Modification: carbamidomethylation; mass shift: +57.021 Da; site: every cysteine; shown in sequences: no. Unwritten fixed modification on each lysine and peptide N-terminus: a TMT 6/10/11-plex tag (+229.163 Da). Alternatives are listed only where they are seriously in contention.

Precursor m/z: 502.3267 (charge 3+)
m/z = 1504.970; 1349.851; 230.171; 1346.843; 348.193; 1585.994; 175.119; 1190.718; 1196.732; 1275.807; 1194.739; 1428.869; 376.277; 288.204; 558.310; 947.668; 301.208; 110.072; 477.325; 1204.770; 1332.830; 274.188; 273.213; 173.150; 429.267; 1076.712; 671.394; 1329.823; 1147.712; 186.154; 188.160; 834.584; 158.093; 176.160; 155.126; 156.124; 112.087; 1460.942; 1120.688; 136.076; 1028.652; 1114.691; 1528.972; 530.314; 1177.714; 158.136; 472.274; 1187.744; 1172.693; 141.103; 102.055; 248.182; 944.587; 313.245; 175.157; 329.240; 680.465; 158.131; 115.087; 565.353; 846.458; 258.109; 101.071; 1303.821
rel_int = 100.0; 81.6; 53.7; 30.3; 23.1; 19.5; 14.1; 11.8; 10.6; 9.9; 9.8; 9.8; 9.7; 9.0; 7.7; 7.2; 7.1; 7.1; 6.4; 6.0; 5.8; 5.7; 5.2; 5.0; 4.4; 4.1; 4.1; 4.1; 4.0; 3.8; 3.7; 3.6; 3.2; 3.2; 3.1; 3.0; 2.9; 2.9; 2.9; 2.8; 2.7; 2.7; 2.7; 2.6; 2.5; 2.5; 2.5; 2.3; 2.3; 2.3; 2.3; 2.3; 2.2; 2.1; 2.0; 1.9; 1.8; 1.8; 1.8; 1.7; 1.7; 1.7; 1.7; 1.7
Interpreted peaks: 101.071 [imm(Q)]; 102.055 [imm(E)]; 230.171 [intact tag]; 273.213 [a1]; 301.208 [b1]; 376.277 [y1]; 429.267 [b2]; 477.325 [y2]; 530.314 [a3]; 558.310 [b3]; 565.353 [b6(2+)]; 671.394 [b4]; 834.584 [y3]; 947.668 [y4]; 1028.652 [b5]; 1076.712 [y5]; 1187.744 [y6-17]; 1204.770 [y6]; 1504.970 [precursor]
Top hit: AQEIKTK
Confidence in the match: 0.90
Formula: C59[13C]12H124N13[15N]3O18 | Bonds covered: 6 of 6 | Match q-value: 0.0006 | Protein: Heat shock protein 105 kDa (HSPH1, Q92598) | Location: 782-788

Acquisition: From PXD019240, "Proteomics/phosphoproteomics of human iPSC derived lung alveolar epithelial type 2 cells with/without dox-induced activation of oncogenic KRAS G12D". Source species: Homo sapiens. Proteolysis: trypsin. Run on Q Exactive HF-X. Fragment m/z values are singly charged equivalents where a charge could be assigned, and as recorded otherwise.